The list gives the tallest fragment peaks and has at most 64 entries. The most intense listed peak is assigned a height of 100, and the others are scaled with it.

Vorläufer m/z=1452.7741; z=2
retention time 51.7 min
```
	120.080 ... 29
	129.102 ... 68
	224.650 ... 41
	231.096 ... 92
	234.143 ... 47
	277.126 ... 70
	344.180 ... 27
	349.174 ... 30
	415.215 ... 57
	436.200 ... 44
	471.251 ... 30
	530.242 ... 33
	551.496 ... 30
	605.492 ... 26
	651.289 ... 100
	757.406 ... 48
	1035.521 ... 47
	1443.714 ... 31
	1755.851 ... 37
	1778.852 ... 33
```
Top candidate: TELADKVTKLQVELDSVTGLLSQSDSK, 0.90
PTMs: none
Molecular formula: C124H214N32O47
Calculated monoisotopic mass: 2903.5339 Da
Intensity explained: 65%
Bond coverage: 10 of 26
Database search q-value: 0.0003
Annotation: 129.102 y1-H2O, 231.096 b2, 234.143 y2, 344.180 b3, 349.174 y3, 415.215 b4, 436.200 y4, 530.242 b5, 651.289 y6, 757.406 b7, 1035.521 y10

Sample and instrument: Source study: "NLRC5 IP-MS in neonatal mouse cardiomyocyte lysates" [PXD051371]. Source organism: Mus musculus. Enzyme used for proteolysis: trypsin. Data were collected with HCD fragmentation on Q Exactive HF.